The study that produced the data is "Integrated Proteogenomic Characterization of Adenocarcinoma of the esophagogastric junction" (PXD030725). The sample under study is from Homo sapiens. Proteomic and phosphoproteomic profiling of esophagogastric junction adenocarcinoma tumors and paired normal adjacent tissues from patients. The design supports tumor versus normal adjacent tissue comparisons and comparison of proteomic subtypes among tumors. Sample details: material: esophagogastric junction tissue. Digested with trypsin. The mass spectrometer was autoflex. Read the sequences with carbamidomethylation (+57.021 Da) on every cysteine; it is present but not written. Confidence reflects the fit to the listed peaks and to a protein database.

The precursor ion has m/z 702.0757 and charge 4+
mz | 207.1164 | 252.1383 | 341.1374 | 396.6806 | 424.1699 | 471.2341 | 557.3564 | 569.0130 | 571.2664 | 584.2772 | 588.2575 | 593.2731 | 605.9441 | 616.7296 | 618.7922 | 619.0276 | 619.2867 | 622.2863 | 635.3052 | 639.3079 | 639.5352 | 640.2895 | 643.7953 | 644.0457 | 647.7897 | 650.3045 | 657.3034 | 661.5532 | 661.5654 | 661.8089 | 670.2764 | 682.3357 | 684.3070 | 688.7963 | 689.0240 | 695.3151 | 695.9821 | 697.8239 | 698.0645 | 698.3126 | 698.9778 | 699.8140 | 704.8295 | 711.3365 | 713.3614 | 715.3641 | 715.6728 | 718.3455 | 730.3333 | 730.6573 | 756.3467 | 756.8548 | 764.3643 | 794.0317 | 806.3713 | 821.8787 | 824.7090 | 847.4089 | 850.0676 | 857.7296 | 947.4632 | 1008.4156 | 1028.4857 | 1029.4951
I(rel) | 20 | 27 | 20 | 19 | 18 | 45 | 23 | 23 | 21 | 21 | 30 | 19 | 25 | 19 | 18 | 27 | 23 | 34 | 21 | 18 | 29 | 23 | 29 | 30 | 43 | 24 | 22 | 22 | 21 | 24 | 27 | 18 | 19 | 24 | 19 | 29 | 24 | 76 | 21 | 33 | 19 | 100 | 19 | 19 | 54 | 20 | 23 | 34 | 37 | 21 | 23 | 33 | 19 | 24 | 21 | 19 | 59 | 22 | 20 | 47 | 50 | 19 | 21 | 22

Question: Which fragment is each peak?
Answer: 718.35 [y6]; 947.46 [y8]; 571.27 [y10++]; 699.81 [y12++]; 756.35 [y13++]; 593.27 [y15+++]; 622.29 [y16+++]; 698.31 [y18+++]; 824.71 [y21+++]; 857.73 [y22+++]; 471.23 [b4]; 713.36 [b6]; 1028.49 [b9]; 647.79 [b11++]; 730.33 [b19+++]; 207.12 [a2]; 697.82 [p-NH3++++]; 695.32 [internal-PMSHEL]; 756.85 [y13++ iso1]; 1029.50 [b9 iso1]

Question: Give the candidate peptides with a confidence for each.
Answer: SFVHLEPMSHELPCGHTQTVQAHY
Assignment confidence: 0.99
Competing matches: -

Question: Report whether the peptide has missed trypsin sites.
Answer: None.

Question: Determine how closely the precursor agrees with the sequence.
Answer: A theoretical m/z of 702.0773 puts the error at -2.2 ppm.

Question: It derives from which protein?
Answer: Alpha-2-macroglobulin (A2M, P01023), residues 457 to 480.

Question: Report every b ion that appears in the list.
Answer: b4, b6, b9, b11 and b19.